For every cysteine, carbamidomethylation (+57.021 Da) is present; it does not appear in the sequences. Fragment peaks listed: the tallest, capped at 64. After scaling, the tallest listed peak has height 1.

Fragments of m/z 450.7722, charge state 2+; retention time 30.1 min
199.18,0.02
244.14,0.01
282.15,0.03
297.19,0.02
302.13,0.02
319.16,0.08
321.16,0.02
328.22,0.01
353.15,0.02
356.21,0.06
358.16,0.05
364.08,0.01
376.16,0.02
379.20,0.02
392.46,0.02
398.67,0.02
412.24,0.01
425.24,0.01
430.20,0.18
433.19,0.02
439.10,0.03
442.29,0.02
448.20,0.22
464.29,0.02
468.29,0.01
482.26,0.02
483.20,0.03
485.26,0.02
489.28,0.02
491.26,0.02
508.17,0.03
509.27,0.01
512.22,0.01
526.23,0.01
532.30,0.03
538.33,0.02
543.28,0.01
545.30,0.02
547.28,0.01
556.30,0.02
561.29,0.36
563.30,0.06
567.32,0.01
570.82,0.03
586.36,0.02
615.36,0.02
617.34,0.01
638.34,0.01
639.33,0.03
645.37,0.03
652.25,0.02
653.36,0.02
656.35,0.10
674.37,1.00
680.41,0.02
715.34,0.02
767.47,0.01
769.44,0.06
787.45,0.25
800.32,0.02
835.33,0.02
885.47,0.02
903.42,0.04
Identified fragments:
ion	m/z
y3 +DGK	319.16
y4 +E	448.20
y5 +L	561.29
y6 +I	674.37
y7 +I	787.45
y3-NH3	302.13
y4-H2O	430.20
y5-H2O	543.28
y7-H2O	769.44
int LED	358.16
Putative IDs:
* IIILEDGK (prob. 0.99)
PTMs: none
Monoisotopic mass: 899.5328 Da
Precursor mass error: -3.3 ppm
Bonds covered: 5 of 7
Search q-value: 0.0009
Protein: ATP-binding cassette, subfamily B (SAMN05444388_10661, A0A1M5PVC2)
Protein positions: 554-561
Protein's organism: Flavobacterium johnsoniae
Neutral mass: 899.530 Da
Order not shown by the fragments: D6-K8

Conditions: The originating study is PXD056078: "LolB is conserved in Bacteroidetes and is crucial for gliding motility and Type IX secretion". This sample is of Flavobacterium johnsoniae origin. Proteins were proteolysed with trypsin. The instrument in this experiment was timsTOF Pro.